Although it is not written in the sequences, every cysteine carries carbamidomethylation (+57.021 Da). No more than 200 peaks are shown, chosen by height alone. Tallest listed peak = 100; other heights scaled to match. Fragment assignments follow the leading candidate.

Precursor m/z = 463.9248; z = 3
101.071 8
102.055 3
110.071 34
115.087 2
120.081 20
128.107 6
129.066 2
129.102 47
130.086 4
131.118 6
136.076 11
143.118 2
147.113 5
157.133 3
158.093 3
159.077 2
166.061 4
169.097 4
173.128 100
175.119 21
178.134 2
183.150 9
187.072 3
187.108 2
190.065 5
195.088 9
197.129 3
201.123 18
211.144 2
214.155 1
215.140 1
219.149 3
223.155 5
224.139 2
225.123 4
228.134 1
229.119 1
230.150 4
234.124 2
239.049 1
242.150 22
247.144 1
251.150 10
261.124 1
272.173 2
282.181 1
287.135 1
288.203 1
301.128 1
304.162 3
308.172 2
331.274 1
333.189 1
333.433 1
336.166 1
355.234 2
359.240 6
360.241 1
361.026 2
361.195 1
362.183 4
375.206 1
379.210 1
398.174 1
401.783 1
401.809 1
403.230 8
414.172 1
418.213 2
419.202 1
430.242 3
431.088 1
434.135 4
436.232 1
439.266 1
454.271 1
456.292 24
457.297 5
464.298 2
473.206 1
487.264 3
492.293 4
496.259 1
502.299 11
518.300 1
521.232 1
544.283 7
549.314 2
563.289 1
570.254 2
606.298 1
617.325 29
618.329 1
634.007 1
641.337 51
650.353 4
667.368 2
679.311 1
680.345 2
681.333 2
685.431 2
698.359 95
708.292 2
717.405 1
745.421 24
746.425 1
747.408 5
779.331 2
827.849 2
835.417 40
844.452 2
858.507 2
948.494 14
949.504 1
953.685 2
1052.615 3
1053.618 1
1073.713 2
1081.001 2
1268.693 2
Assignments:
ion	m/z
y1 +R	175.119
y3 +TG	333.189
y4 +P	430.242
y5 +G	487.264
y6 +G	544.283
y7 +P	641.337
y8 +G	698.359
y9 +H	835.417
y9++	418.213
y10 +I	948.494
b2 +SL	201.123
y1-NH3	158.093
y8-H2O	680.345
y8-NH3	681.333
a2	173.128
int. TG	159.077
int. HG	195.088
int. LQ-CO	214.155
int. IH-CO	223.155
int. LQ	242.150
int. IH	251.150
int. IHG	308.172
int. LLQ	355.234
int. QIH	379.210
int. QIHG	436.232
int. LQIH	492.293
imm Q	101.071
imm H	110.071
y10 M+1	949.504
First choice: SLLQIHGPGGPTGR
Confidence in the match: very high
Chemical formula: C60H100N20O18; Matched intensity: 56%; Bonds covered: 10 of 13; Measured neutral mass: 1388.753 Da

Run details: Sample origin: Schistosoma mansoni. Recorded for this sample: material: esophageal fragment; time: adult, 45 days after mouse infection. The digestion used trypsin.